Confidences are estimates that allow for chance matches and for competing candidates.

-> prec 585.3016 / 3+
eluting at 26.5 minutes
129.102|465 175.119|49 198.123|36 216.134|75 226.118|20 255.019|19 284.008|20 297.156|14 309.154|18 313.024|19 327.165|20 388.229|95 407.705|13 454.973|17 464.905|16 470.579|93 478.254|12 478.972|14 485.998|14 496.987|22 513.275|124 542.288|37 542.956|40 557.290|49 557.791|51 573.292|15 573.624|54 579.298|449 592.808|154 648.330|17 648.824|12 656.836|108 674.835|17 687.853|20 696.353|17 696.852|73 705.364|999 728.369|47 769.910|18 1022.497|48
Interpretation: ESKPQAGTARPQDVNR
Probability correct: 0.99
Not ruled out: none close
Modified residues: none
Molecular formula: C71H120N26O26
Calculated mass: 1752.8867 Da
Backbone bonds with an ion: 10 of 15
Protein: Insulin-like growth factor-binding protein 6 (IGFBP6, P24592)
Protein positions: 119-134
Species: Homo sapiens
Precursor neutral mass: 1752.883 Da
Identified fragments:
705.364	y13(2+)
579.298	parent-H2O(3+)
592.808	y11(2+)
513.275	y14(3+)
656.836	y12(2+)
388.229	y3
470.579	y13(3+)
216.134	internal-SK
696.852	y13-NH3(2+)
557.791	y10(2+) isotope
175.119	y1
557.290	y10(2+)
728.369	y6
542.288	y15(3+)
198.123	internal-PQ-CO
226.118	internal-PQ
327.165	b3-H2O
648.330	y12-NH3(2+)
674.835	b13-H2O(2+)
696.353	y13-H2O(2+)
297.156	internal-PQA
478.254	y8(2+)

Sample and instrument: Sample origin: Homo sapiens. The peptides result from digestion with trypsin. The experiment used HCD for fragmentation.